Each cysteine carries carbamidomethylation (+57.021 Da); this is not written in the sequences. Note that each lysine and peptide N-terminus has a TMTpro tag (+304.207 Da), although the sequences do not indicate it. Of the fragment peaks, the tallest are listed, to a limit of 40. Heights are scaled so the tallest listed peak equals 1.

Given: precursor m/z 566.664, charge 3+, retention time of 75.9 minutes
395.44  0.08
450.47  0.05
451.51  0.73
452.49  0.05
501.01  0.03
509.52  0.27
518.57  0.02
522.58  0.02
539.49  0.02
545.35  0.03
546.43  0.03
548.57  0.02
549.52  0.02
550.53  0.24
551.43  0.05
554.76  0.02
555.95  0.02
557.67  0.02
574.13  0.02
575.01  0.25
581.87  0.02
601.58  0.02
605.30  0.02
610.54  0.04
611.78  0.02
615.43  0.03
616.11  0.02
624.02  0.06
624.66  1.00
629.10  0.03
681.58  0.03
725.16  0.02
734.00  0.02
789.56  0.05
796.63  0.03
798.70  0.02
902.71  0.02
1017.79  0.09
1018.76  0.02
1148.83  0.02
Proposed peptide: LQNELDMVK - 99%
PTMs: only the fixed ones; Chemical formula: C62[13C]14H130N14[15N]4O22S; Calculated monoisotopic mass: 1696.9679 Da; Matched intensity: 84%; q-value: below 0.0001; From protein: DNA ligase 3 (LIG3, P49916); Protein positions: 741-749
Ion assignments:
395.44,b4²⁺
451.51,y1
452.49,y1 isotope
509.52,b6²⁺
546.43,b2
550.53,y2
551.43,y2 isotope
575.01,b7²⁺
615.43,b8-H2O²⁺
624.66,b8²⁺
681.58,y3
789.56,b4
796.63,y4
902.71,b5
1017.79,b6
1018.76,b6 isotope
1148.83,b7

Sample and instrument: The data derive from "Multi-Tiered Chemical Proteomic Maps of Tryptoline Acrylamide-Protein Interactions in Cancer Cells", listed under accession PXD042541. The sample was sourced from Homo sapiens. The sample: strain: Ramos; material: cells. Digestion was done with trypsin. Note that fragmentation was by CID. Expect fragment mass errors of up to 0.5 m/z.